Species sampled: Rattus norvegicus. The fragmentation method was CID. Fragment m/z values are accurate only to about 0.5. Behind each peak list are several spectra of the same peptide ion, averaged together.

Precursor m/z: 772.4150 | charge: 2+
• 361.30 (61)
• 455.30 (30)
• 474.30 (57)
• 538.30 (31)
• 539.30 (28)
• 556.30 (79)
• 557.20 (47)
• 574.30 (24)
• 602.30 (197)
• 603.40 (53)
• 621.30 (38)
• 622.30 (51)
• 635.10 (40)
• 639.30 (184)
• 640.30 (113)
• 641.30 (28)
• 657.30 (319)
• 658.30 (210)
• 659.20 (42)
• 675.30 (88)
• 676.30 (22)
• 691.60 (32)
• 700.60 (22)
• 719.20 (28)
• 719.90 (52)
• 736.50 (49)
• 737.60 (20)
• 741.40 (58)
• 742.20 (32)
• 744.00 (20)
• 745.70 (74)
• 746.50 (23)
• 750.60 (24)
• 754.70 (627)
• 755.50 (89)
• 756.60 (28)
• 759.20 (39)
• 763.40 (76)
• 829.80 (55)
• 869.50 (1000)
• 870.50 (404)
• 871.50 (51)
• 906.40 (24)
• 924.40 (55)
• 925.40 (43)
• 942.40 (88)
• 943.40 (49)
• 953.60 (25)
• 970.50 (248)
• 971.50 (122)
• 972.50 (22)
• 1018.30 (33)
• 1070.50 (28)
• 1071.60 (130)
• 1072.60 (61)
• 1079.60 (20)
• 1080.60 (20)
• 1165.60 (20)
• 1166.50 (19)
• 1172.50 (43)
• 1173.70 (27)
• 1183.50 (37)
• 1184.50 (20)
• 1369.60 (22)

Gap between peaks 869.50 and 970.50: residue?
Subtraction gives 101.00, which matches the residue mass of threonine (T) (101.05).

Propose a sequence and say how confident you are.
  GSLNTTTPGIQIWR, confident, 99%

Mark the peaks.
[(361.30, "y2"), (474.30, "y3"), (602.30, "y4"), (869.50, "y7"), (970.50, "y8"), (1071.60, "y9"), (574.30, "b6"), (675.30, "b7"), (942.40, "b10"), (1070.50, "b11"), (1183.50, "b12"), (1369.60, "b13"), (953.60, "y8-NH3"), (455.30, "b5-H2O"), (556.30, "b6-H2O"), (657.30, "b7-H2O"), (924.40, "b10-H2O"), (1165.60, "b12-H2O"), (763.40, "precursor-H2O^2+"), (603.40, "y4 M+1"), (676.30, "b7 M+1"), (870.50, "y7 M+1"), (943.40, "b10 M+1"), (971.50, "y8 M+1"), (1072.60, "y9 M+1"), (1184.50, "b12 M+1")]

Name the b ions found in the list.
b6, b7, b10, b11, b12 and b13.

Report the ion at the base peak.
The ion y7 accounts for m/z 869.50: the last 7 residues (PGIQIWR), charge 1+.

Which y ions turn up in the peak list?
y2, y3, y4, y7, y8 and y9.

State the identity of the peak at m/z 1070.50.
For m/z 1070.50, the assignment is b11: the first 11 residues (GSLNTTTPGIQ), charge 1+.